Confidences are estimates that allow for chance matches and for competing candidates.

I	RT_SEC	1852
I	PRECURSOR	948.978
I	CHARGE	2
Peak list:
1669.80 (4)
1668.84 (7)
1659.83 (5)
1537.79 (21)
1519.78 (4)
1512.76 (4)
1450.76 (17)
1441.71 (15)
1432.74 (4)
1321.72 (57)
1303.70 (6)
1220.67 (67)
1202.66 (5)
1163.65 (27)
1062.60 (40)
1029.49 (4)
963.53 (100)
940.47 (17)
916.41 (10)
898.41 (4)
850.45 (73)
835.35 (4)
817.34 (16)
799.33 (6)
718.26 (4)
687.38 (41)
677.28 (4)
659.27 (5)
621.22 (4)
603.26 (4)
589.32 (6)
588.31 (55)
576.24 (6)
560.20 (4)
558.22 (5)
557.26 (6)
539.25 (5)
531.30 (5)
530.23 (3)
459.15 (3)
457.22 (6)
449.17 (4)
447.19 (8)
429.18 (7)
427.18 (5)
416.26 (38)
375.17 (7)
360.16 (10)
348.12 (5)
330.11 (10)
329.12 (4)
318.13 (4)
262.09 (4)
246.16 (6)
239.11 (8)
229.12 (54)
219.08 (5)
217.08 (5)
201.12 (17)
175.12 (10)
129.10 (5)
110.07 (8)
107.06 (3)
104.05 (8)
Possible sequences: {"VEMSETGTVLYVGDGIAR": "99%"}
Chemical formula: C81H133N21O29S
Backbone bonds with an ion: 15 of 17
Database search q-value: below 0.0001
From protein: ATP synthase subunit alpha (atpA, Q72E02)
Protein positions: 23-40
Precursor neutral mass: 1895.941 Da
Stretches of unproven order: V1-E2, G15-I16
What each peak is:
Imm-M: 104.05
y1: 175.12
a2: 201.12
internal SE: 217.08
internal MS: 219.08
b2: 229.12
y2: 246.16
internal SET: 318.13
internal EMS-18: 330.11
internal EMS: 348.12
b3: 360.16
y4: 416.26
b4-18: 429.18
b4: 447.19
internal MSET: 449.17
y5: 531.30
b5-18: 558.22
b5: 576.24
y6: 588.31
b6-18: 659.27
b6: 677.28
y7: 687.38
b8-18: 817.34
b8: 835.35
y8: 850.45
b9-18: 916.41
parent-17(2+): 940.47
y9: 963.53
b10-18: 1029.49
y10: 1062.60
y11: 1163.65
y12-18: 1202.66
y12: 1220.67
y13-18: 1303.70
y13: 1321.72
y14-18: 1432.74
y14: 1450.76
y15-18: 1519.78
y15: 1537.79
y16: 1668.84

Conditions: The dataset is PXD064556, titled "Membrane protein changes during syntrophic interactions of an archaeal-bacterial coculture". The study covers Nitratidesulfovibrio vulgaris str. Hildenborough and Methanococcus maripaludis S2. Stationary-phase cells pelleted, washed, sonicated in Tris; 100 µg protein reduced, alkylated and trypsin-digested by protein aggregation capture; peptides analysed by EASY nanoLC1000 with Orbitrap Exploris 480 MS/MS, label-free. Experimental condition: material: whole cells; medium: CCMA medium, anaerobic, 37 °C; time: stationary phase. Proteins were cut into peptides with trypsin. Peptides were fragmented with HCD and the spectra were recorded on Orbitrap Exploris 480.